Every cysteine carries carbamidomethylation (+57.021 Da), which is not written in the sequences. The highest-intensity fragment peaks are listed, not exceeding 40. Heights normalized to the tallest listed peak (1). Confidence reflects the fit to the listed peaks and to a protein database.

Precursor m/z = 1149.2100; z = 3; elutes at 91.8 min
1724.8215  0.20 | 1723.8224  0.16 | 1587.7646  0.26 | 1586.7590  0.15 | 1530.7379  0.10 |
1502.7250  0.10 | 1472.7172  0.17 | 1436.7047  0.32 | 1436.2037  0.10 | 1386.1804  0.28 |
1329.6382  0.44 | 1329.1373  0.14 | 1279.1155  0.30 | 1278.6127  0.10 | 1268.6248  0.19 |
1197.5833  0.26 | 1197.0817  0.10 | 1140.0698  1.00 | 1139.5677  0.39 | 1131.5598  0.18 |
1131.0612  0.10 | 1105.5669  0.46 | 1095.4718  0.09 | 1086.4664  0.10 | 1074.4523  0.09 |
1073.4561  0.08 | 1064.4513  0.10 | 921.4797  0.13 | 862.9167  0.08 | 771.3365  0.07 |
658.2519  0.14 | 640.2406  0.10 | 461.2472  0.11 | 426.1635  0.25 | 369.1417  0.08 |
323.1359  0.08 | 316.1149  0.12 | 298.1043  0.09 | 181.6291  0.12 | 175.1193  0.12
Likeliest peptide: EGEAGMTLTYDPTTAALHNGFYPSPYSIATNR, probability 90%
Mods: none
Formula: C152H225N39O51S
Monoisotopic mass: 3444.5932 Da
Error: +4.3 ppm
Matched intensity: 82%
Backbone bonds with an ion: 14 of 31
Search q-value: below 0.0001
Protein match: RNA-binding motif, single-stranded-interacting protein 1 (Rbms1, G3H8K3)
Protein positions: 247-278
Measured neutral mass: 3444.608 Da
Fragment matches:
175.1193,y1+
298.1043,b3-H2O+
316.1149,b3+
369.1417,b4-H2O+
426.1635,b5-H2O+
461.2472,y4+
658.2519,b7-H2O+
771.3365,b8-H2O+
921.4797,y8+
1105.5669,y10+
1131.0612,y21-NH3++
1131.5598,y21-NH3++ M+1
1139.5677,y21++
1140.0698,y21++ M+1
1197.0817,y22++
1197.5833,y22++ M+1
1268.6248,y11+
1278.6127,y23++
1279.1155,y23++ M+1
1329.1373,y24++
1329.6382,y24++ M+1
1436.2037,y26++
1436.7047,y26++ M+1
1472.7172,y13+
1586.7590,y14+
1587.7646,y14+ M+1
1723.8224,y15+
1724.8215,y15+ M+1

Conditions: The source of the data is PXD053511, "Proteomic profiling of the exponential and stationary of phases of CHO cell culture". Organism: Cricetulus griseus. Experimental condition: strain: CHO-K1GS (non-antibody producing); material: cell pellet; medium: CD FortiCHO with 4 mM L-glutamine; treatment: cycloheximide before harvest; dose: 100 µg/ml for 5 min; time: 96 h (exponential phase). Protease for the digest: trypsin. Mass spectrometer Orbitrap Eclipse, fragmentation HCD.